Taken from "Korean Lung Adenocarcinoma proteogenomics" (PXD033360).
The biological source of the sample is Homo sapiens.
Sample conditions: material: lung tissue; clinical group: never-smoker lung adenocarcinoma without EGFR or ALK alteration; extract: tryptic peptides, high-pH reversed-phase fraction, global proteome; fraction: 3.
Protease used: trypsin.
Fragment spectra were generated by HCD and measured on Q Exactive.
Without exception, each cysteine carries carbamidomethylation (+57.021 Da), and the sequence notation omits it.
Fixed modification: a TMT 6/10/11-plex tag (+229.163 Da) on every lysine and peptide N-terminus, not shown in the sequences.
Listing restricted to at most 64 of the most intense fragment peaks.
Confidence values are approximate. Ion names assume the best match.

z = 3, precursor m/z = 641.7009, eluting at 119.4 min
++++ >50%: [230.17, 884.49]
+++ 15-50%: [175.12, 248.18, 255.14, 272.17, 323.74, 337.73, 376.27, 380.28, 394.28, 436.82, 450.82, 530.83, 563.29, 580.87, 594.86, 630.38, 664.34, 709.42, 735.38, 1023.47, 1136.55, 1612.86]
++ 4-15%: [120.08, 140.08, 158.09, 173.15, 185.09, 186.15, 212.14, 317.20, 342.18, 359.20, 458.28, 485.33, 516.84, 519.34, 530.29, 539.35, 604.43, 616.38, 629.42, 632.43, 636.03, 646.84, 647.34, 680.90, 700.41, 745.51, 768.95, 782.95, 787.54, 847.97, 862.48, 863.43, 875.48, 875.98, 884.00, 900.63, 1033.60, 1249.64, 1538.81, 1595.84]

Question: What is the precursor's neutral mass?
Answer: Computed: 1922.081 Da. Method: (m/z − 1.00728) × 3.

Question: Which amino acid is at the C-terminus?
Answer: Arginine, symbol R.

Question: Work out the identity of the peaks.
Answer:
| m/z | ion |
|---|---|
| 175.12 | y1+ +R |
| 272.17 | y2+ +P |
| 359.20 | y3+ +S |
| 563.29 | y5+ +GF |
| 664.34 | y6+ +T |
| 735.38 | y7+ +A |
| 863.43 | y8+ +Q |
| 1023.47 | y9+ +C |
| 1136.55 | y10+ +I |
| 1249.64 | y11+ +L |
| 317.20 | b1+ +S |
| 337.73 | b2++ +K |
| 787.54 | b3+ +L |
| 394.28 | b3++ |
| 900.63 | b4+ +I |
| 450.82 | b4++ |
| 530.83 | b5++ +C |
| 594.86 | b6++ +Q |
| 630.38 | b7++ +A |
| 680.90 | b8++ +T |
| 709.42 | b9++ +G |
| 782.95 | b10++ +F |
| 158.09 | y1-NH3+ |
| 255.14 | y2-NH3+ |
| 342.18 | y3-NH3+ |
| 700.41 | b9-H2O++ |
| 636.03 | precursor-NH3+++ |
| 185.09 | internal-SP |
| 120.08 | Imm-F |
| 230.17 | whole tag |

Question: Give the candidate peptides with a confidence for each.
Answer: SKLICQATGFSPR
Conf.: 0.99
Competing matches: none